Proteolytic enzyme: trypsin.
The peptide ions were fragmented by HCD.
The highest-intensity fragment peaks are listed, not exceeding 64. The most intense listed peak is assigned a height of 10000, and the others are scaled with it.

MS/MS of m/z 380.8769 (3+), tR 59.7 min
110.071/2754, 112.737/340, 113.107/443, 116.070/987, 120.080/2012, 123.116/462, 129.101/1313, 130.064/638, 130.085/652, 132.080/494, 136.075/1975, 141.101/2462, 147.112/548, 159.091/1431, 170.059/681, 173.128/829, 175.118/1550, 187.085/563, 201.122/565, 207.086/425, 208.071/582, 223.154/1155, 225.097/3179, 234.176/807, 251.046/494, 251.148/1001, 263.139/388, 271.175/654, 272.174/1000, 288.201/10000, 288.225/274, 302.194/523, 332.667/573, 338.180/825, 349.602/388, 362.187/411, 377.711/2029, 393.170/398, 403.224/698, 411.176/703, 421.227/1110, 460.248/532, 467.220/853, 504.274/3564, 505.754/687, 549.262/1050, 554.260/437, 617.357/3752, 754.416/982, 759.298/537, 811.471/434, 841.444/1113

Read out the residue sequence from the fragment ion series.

Precursor record: m/z 380.8769 | charge 3+ | neutral mass 1139.609 Da.

Beginning at water plus a proton (19.018), read the y ions from the C-terminus:
y1 175.118: +156.100 = R
y2 288.201: +113.083 = L/I
y3 403.224: +115.023 = D
y4 504.274: +101.050 = T
y5 617.357: +113.083 = L/I
y6 754.416: +137.059 = H
y7 841.444: +87.028 = S
Whole peptide (MH+) minus the last y ion: 299.17 = maybe L/I + W; order not shown

That gives <gap 299.17>SHLTDLR; these steps do not settle the rest. L = Leu or Ile.

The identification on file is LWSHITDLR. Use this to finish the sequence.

The gap of 299.17 is LW, calculated 299.163.
Calculated mass 1139.609 Da; observed 1139.609 Da.

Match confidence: 99%
Assigned peaks: 175.118 (y1), 288.201 (y2), 403.224 (y3), 504.274 (y4), 617.357 (y5), 754.416 (y6), 377.711 (y6++), 841.444 (y7), 421.227 (y7++), 271.175 (y2-NH3), 505.754 (y8-NH3++), 272.174 (a2), 207.086 (int SH-H2O), 223.154 (int HI-CO), 225.097 (int SH), 251.148 (int HI), 338.180 (int SHI), 411.176 (int WSH), 467.220 (int HITD), 110.071 (immonium H), 159.091 (immonium W)